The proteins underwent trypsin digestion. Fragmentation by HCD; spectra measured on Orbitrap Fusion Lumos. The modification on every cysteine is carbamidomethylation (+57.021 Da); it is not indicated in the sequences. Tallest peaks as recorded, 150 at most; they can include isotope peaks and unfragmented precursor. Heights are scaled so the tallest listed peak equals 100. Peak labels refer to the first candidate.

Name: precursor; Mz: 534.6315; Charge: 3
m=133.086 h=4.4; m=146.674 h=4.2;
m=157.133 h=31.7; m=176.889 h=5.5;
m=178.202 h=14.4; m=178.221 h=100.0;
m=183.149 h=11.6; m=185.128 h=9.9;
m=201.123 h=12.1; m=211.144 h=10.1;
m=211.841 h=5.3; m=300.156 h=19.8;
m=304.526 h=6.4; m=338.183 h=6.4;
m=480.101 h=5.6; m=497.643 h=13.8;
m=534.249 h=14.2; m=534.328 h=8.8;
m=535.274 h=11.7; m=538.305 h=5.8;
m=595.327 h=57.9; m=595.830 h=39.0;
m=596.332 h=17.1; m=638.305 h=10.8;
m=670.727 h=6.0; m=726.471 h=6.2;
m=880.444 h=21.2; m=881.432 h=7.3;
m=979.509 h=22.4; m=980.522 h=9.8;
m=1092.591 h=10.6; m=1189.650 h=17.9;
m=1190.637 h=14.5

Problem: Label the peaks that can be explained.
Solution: 157.13: a2 | 183.15: internal IP-CO | 185.13: b2 | 211.14: internal IP | 300.16: b3 | 338.18: y2 | 595.33: y8²⁺ | 595.83: y8²⁺ isotope | 596.33: y8²⁺ 2nd isotope | 638.31: y4 | 880.44: y5 | 979.51: y6 | 1092.59: y7 | 1189.65: y8

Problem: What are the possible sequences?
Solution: ALDIPLVK(+114.04)NWYR
P(correct): 99%